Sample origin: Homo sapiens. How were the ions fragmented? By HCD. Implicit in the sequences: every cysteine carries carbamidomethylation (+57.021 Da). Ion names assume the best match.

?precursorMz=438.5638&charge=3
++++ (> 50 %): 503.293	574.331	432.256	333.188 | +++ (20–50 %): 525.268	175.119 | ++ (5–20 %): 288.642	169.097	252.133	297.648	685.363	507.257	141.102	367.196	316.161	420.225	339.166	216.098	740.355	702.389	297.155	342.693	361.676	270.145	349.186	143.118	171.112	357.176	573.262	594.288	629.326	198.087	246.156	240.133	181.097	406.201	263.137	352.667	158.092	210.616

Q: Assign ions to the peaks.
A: y1 (175.12); y2 (246.16); y3 (333.19); y4 (432.26); y5 (503.29); y6 (574.33); y7 (702.39); b2 (169.10); b4 (367.20); b6 (525.27); b8 (740.36); y1-NH3 (158.09); y3-NH3 (316.16); y7-NH3 (685.36); y7-H2O^2 (342.69); b4-H2O (349.19); b5-H2O (420.23); b6-H2O (507.26); b7-H2O (594.29); a2 (141.10); int(AV-CO) (143.12); int(AV) (171.11); int(SQ-H2O) (198.09); int(SQ) (216.10); int(APT-H2O) (252.13); int(APT) (270.15); int(PTAS) (357.18)

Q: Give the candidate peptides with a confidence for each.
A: PAPTASSQAAVSAR
Estimated probability: 0.99
Could also be: nothing close

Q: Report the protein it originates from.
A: Syntaxin-binding protein 2 (STXBP2, Q15833), residues 502 to 515.

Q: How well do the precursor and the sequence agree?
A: From the calculated m/z, 438.5651, an error of -3.0 ppm follows.

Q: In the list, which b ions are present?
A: b2, b4, b6 and b8.

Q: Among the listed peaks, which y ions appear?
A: y1, y2, y3, y4, y5, y6 and y7.